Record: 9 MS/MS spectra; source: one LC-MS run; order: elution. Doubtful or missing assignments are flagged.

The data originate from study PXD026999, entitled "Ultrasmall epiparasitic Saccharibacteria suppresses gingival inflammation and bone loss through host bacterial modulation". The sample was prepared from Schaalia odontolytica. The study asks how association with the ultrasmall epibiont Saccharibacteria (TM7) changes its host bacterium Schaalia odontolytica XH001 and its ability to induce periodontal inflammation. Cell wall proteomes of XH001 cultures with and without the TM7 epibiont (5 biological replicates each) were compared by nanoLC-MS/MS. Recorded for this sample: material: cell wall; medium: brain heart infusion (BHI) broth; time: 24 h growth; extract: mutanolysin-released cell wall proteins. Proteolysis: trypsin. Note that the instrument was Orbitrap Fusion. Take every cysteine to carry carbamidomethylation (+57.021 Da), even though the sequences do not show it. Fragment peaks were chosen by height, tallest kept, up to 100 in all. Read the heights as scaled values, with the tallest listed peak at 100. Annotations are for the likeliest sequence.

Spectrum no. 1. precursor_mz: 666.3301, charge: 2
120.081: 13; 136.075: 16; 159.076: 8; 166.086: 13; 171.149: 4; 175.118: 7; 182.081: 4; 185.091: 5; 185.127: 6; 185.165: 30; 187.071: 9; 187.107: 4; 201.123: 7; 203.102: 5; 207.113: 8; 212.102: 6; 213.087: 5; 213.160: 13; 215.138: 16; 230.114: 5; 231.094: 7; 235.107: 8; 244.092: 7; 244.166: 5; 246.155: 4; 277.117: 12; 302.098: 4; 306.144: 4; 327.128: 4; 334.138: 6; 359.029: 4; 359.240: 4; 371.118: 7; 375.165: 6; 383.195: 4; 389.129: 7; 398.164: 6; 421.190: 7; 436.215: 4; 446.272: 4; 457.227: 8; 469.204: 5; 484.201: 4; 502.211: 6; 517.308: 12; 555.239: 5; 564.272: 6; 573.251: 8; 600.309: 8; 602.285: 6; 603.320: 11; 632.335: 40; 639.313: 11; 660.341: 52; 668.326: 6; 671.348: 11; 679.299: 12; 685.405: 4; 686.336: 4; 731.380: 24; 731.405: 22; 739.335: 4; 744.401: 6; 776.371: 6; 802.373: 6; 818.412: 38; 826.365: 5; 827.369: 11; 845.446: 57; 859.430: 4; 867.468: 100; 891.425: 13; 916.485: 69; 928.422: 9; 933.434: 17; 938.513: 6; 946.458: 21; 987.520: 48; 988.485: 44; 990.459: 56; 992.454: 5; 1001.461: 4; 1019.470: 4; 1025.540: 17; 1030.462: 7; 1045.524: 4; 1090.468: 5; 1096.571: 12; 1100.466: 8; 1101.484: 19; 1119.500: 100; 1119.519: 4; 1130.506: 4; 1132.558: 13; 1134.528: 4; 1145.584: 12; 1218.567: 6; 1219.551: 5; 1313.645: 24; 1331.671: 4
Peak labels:
175.118  y1 +R
246.155  y2 +A
359.240  y3 +I
446.272  y4 +S
517.308  y5 +A
632.335  y6 +D
731.405  y7 +V
845.446  y8 +N
916.485  y9 +A
987.520  y10 +A
1145.584  y12 +GT
187.071  b2 +GE
244.092  b3 +G
327.128  b4-H2O
398.164  b5-H2O
469.204  b6-H2O
159.076  a2
212.102  internal-GTA-H2O
230.114  internal-GTA
Candidate: GEGTAANVDASIAR
Confidence in the match: 99%
Close rivals: nothing close
Chemical formula: C53H90N18O22; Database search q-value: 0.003; From protein: Penicillin-binding protein (APY09_02750, A0A0V8RZA3); Precursor neutral mass: 1330.646 Da; Order not shown by the fragments: G1-E2

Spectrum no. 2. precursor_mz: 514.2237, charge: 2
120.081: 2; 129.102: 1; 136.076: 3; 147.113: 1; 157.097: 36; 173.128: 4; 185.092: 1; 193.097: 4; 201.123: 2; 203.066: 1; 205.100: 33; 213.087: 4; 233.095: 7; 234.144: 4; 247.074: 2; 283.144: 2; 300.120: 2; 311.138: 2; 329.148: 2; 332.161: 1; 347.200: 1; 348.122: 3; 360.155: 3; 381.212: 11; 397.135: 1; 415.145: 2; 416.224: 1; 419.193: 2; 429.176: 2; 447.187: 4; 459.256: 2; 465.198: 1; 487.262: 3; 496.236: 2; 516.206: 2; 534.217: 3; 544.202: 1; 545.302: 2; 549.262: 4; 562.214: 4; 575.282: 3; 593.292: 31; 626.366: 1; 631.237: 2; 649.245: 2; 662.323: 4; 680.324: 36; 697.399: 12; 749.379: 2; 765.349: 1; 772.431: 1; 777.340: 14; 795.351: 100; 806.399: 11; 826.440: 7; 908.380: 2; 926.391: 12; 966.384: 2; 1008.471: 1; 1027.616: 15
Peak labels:
147.113  y1 +K
234.144  y2 +S
381.212  y3 +F
496.236  y4 +D
593.292  y5 +P
680.324  y6 +S
795.351  y7 +D
926.391  y8 +M
233.095  b2 +TM
348.122  b3 +D
129.102  y1-H2O
575.282  y5-H2O
777.340  y7-H2O
908.380  y8-H2O
205.100  a2
157.097  internal-SP-CO
185.092  internal-SP
203.066  internal-DS
213.087  internal-PD
247.074  internal-MD
300.120  internal-DSP
360.155  internal-PDF
415.145  internal-DSPD
447.187  internal-SPDF
120.081  imm F
Candidate: TMDSPDFSK
Confidence in the match: 99%
Close rivals: nothing close
Chemical formula: C43H66N10O17S; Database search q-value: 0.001; Precursor neutral mass: 1026.433 Da; Order not shown by the fragments: none

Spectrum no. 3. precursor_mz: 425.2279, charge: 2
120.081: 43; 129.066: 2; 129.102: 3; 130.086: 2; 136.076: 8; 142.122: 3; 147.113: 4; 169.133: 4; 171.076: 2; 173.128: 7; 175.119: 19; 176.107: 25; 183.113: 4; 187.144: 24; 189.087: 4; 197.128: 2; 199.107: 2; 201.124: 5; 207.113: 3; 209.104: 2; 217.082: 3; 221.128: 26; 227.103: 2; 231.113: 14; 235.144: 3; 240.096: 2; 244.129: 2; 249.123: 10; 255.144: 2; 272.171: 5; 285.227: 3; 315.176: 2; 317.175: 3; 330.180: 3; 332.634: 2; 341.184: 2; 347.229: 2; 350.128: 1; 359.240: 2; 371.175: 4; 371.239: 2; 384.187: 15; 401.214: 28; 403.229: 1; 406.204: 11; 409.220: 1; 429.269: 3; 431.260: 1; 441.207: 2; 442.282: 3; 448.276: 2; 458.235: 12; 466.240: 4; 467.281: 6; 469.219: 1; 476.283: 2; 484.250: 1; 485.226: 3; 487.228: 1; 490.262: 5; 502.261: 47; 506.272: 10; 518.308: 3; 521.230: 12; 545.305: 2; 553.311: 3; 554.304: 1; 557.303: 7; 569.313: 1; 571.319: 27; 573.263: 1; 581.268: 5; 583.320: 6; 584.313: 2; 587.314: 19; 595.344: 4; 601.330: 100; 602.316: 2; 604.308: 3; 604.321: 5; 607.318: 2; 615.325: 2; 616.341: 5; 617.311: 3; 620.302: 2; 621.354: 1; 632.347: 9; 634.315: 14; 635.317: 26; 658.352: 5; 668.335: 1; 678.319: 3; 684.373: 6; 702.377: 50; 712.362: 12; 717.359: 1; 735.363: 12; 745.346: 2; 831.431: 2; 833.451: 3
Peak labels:
175.119  y1 +R
359.240  y3 +AI
506.272  y4 +M(ox)
635.317  y5 +E
571.319  y5-CH4SO
617.311  y5-H2O
197.128  b2-H2O
187.144  a2
Candidate: TIEM(ox)AIR
Confidence in the match: 75%
Close rivals: LTLDSSGR via the M+1 peak (confidence 5%)
Different peptides fit this precursor.
Precursor neutral mass: 848.441 Da

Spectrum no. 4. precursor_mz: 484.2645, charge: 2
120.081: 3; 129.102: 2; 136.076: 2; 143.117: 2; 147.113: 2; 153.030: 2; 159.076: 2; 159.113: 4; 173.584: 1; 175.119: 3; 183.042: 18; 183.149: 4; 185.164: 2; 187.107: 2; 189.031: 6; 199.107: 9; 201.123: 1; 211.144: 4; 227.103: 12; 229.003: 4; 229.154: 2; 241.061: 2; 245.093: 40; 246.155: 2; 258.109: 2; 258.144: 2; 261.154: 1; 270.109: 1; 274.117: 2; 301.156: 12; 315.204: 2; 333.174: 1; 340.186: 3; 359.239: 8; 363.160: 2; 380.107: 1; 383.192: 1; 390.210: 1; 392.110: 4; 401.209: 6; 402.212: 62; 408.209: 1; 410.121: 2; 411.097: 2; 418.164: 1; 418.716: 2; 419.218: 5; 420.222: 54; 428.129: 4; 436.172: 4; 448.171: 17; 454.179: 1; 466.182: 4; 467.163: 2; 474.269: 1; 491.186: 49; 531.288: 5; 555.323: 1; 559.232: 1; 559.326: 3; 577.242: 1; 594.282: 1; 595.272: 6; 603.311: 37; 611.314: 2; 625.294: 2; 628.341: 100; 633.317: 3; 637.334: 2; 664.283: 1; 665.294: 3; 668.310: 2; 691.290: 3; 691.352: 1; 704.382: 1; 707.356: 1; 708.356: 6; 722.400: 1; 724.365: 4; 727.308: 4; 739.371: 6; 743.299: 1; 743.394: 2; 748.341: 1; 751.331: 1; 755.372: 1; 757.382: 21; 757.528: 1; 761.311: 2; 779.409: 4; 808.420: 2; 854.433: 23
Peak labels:
175.119  y1 +R
246.155  y2 +A
359.239  y3 +I
474.269  y4 +D
531.288  y5 +G
628.341  y6 +P
757.382  y7 +E
854.433  y8 +P
211.144  b2 +LP
340.186  b3 +E
611.314  y6-NH3
739.371  y7-H2O
418.716  y8-H2O(2+)
183.149  a2
270.109  internal-PGD
383.192  internal-PGDI
Candidate: LPEPGDIAR
Confidence in the match: 99%
Close rivals: nothing close
Chemical formula: C42H70N12O14; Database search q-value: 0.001; From protein: Coenzyme A biosynthesis bifunctional protein CoaBC (coaBC, A0A0V8RQE8); Precursor neutral mass: 966.514 Da; Order not shown by the fragments: none

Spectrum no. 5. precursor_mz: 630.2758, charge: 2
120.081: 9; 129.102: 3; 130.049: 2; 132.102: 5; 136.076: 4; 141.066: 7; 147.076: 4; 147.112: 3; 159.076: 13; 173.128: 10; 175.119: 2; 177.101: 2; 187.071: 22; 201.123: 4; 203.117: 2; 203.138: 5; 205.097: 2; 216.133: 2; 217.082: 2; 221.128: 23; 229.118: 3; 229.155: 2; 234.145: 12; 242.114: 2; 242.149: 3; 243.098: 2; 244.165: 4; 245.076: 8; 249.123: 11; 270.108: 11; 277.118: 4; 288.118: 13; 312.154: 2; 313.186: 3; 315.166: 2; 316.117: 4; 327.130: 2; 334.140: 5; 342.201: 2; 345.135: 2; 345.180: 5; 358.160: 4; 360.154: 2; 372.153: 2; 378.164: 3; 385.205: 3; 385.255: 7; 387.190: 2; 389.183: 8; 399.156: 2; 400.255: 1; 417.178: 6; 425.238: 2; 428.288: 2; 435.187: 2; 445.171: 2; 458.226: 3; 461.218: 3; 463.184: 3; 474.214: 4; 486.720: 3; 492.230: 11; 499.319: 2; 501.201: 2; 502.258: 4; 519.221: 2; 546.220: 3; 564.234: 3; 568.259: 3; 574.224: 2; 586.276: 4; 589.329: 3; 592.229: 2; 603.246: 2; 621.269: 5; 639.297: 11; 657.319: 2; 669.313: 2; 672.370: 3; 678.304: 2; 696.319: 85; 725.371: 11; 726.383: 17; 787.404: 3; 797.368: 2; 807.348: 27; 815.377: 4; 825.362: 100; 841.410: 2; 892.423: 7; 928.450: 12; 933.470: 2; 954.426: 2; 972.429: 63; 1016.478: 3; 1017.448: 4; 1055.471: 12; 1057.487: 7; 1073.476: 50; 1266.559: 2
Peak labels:
147.112  y1 +K
234.145  y2 +S
492.230  y4 +EE
639.297  y5 +F
696.319  y6 +G
825.362  y7 +E
972.429  y8 +F
486.720  y8(2+)
1073.476  y9 +T
187.071  b2 +GE
288.118  b3 +T
435.187  b4 +F
564.234  b5 +E
129.102  y1-H2O
216.133  y2-H2O
345.180  y3-H2O
474.214  y4-H2O
678.304  y6-H2O
807.348  y7-H2O
954.426  y8-H2O
1055.471  y9-H2O
270.108  b3-H2O
417.178  b4-H2O
546.220  b5-H2O
603.246  b6-H2O
159.076  a2
621.269  p-H2O(2+)
177.101  internal-GF-CO
205.097  internal-GF
217.082  internal-ES
221.128  internal-TF-CO
249.123  internal-TF
277.118  internal-FE
334.140  internal-FEG
360.154  internal-ETF-H2O
378.164  internal-ETF
463.184  internal-EGFE
120.081  imm F
Candidate: GETFEGFEESK
Confidence in the match: 99%
Close rivals: nothing close
Chemical formula: C55H78N12O22; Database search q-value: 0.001; Precursor neutral mass: 1258.537 Da; Order not shown by the fragments: G1-E2

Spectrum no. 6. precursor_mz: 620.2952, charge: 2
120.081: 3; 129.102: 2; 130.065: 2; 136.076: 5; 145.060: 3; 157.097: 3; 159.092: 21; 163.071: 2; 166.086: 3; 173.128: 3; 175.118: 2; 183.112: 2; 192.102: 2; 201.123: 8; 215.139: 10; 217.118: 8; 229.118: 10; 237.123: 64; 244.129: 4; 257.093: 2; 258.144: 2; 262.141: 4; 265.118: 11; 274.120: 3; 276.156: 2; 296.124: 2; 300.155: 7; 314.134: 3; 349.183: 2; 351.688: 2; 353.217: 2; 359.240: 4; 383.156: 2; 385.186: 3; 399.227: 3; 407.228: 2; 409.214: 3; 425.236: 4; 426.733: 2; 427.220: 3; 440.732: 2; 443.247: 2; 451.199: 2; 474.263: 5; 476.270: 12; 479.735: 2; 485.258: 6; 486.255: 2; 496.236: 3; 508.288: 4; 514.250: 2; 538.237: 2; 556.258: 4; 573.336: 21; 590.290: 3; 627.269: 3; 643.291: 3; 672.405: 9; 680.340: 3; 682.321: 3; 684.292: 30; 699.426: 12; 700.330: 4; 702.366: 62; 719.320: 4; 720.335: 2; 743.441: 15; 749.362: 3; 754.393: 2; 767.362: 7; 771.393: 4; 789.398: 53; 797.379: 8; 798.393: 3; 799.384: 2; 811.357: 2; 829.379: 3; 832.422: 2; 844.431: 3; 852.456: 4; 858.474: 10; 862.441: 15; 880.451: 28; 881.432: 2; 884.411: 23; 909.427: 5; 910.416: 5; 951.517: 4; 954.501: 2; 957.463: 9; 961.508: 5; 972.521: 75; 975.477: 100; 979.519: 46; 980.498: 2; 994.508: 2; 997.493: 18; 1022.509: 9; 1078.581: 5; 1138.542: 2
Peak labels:
276.156  y2 +EK
476.270  y4 +SI
702.366  y6 +PE
351.688  y6(2+)
789.398  y7 +S
975.477  y8 +W
1138.542  y9 +Y
265.118  b2 +TY
451.199  b3 +W
129.102  y1-H2O
258.144  y2-H2O
771.393  y7-H2O
957.463  y8-H2O
479.735  y8-NH3(2+)
237.123  a2
296.124  internal-SPE-H2O
314.134  internal-SPE
427.220  internal-PESI
556.258  internal-PESIE
136.076  imm Y
159.092  imm W
Candidate: TYWSPESIEK
Confidence in the match: 90%
Close rivals: nothing close
Chemical formula: C57H82N12O19; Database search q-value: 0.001; From protein: L-fucose isomerase (fucI, A0A0V8S0E9); Precursor neutral mass: 1238.576 Da; Order not shown by the fragments: P5-E6, S7-I8, E9-K10

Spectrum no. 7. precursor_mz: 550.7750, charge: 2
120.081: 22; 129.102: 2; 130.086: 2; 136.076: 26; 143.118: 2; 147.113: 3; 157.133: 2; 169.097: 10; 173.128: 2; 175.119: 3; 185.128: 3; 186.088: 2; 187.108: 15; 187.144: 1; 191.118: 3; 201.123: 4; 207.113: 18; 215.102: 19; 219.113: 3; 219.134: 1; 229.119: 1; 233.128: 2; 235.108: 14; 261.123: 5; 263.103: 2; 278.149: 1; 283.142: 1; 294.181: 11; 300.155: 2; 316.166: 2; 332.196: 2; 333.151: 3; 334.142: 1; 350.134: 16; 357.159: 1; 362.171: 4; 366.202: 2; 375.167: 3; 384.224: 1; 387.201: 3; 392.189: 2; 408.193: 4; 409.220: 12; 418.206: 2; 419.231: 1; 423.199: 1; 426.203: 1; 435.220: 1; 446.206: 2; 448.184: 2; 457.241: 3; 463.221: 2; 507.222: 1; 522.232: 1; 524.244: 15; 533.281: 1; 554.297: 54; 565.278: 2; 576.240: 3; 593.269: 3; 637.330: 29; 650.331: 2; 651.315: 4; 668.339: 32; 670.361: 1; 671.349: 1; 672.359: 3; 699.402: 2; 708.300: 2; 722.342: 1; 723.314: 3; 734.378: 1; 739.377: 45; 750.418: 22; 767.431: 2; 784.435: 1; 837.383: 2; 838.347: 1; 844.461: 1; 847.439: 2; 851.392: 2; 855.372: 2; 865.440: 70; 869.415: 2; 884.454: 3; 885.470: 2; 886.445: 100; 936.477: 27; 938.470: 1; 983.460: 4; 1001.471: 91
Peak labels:
147.113  y1 +K
294.181  y2 +F
457.241  y3 +Y
554.297  y4 +P
668.339  y5 +N
739.377  y6 +A
886.445  y7 +F
1001.471  y8 +D
215.102  b2 +VD
362.171  b3 +F
129.102  y1-H2O
130.086  y1-NH3
651.315  y5-NH3
869.415  y7-NH3
983.460  y8-H2O
187.108  a2
186.088  internal-AN
191.118  internal-FA-CO
219.113  internal-FA
233.128  internal-PY-CO
235.108  internal-DF-CO
261.123  internal-PY
263.103  internal-DF
283.142  internal-ANP
334.142  internal-DFA
375.167  internal-NPY
408.193  internal-PYF
446.206  internal-ANPY
448.184  internal-DFAN
522.232  internal-NPYF
120.081  imm F
136.076  imm Y
Candidate: VDFANPYFK
Confidence in the match: 99%
Close rivals: nothing close
Chemical formula: C54H73N11O14; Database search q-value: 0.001; Precursor neutral mass: 1099.535 Da; Order not shown by the fragments: none

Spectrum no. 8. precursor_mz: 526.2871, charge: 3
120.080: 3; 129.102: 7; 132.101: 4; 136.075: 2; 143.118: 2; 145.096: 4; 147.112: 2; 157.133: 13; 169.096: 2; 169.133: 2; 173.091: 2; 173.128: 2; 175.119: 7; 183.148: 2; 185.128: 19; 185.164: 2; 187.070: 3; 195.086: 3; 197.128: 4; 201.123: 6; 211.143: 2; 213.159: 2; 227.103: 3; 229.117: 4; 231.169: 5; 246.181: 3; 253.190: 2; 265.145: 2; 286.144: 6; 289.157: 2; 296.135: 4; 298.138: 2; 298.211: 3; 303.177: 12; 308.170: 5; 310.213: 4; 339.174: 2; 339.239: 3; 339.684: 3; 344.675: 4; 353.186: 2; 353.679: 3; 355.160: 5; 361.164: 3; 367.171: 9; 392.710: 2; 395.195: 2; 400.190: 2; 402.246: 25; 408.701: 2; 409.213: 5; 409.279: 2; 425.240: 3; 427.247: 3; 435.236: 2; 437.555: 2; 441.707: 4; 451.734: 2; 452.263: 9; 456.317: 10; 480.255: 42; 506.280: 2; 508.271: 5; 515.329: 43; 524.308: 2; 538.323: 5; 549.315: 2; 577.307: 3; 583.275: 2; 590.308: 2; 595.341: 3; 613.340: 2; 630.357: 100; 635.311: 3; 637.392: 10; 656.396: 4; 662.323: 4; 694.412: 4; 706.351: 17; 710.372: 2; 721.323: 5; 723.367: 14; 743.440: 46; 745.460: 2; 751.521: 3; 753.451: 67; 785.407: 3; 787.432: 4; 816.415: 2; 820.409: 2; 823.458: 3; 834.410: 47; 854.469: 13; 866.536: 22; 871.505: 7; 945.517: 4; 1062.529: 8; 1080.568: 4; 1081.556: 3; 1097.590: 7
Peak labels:
175.119  y1 +R
303.177  y2 +Q
402.246  y3 +V
515.329  y4 +L
630.357  y5 +D
743.440  y6 +L
871.505  y7 +Q
1097.590  y9 +PE
173.091  b2 +AT
367.171  b4 +GH
480.255  b5 +I
577.307  b6 +P
289.157  b6(2+)
706.351  b7 +E
353.679  b7(2+)
834.410  b8 +Q
1062.529  b10 +LD
854.469  y7-NH3
427.247  y7-H2O(2+)
1080.568  y9-NH3
344.675  b7-H2O(2+)
408.701  b8-H2O(2+)
145.096  a2
452.263  a5
549.315  a6
183.148  internal-IP-CO
185.164  internal-LV-CO
195.086  internal-GH
201.123  internal-LD-CO
211.143  internal-IP
213.159  internal-LV
227.103  internal-PE
229.117  internal-LD
296.135  internal-TGH
308.170  internal-GHI
355.160  internal-PEQ
583.275  internal-PEQLD
Candidate: ATGHIPEQLDLVQR
Confidence in the match: 99%
Close rivals: nothing close
Chemical formula: C68H113N21O22; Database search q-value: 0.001; From protein: Cysteine--tRNA ligase (cysS, A0A0V8RZS3); Precursor neutral mass: 1575.839 Da; Order not shown by the fragments: A1-T2, G3-H4

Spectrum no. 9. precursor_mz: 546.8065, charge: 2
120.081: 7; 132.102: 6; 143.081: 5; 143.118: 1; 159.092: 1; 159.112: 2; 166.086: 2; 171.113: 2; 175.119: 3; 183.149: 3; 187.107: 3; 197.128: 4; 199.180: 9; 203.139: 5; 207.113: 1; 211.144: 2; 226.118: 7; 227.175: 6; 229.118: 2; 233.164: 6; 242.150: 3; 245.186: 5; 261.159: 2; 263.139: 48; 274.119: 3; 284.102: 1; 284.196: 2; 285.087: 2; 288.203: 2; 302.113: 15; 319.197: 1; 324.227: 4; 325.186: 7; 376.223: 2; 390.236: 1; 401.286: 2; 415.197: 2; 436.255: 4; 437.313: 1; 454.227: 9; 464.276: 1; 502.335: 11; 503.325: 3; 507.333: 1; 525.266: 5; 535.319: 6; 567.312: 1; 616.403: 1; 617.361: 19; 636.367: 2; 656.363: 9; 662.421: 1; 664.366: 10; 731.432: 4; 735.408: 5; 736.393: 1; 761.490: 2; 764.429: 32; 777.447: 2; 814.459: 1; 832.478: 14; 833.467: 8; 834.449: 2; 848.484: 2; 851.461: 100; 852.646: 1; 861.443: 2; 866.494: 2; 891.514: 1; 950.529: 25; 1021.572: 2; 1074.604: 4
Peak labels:
175.119  y1 +R
288.203  y2 +I
401.286  y3 +L
502.335  y4 +T
617.361  y5 +D
764.429  y6 +F
851.461  y7 +S
950.529  y8 +V
1021.572  y9 +A
143.081  b2 +AA
242.150  b3 +V
143.118  internal-AV-CO
159.112  internal-VS-CO
171.113  internal-AV
187.107  internal-VS
199.180  internal-LI-CO
227.175  internal-LI
120.081  imm F
Candidate: AAVSFDTLIR
Confidence in the match: 99%
Close rivals: nothing close
Chemical formula: C49H81N13O15; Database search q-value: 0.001; From protein: Cysteine--tRNA ligase (cysS, A0A0V8RZS3); Precursor neutral mass: 1091.598 Da; Order not shown by the fragments: none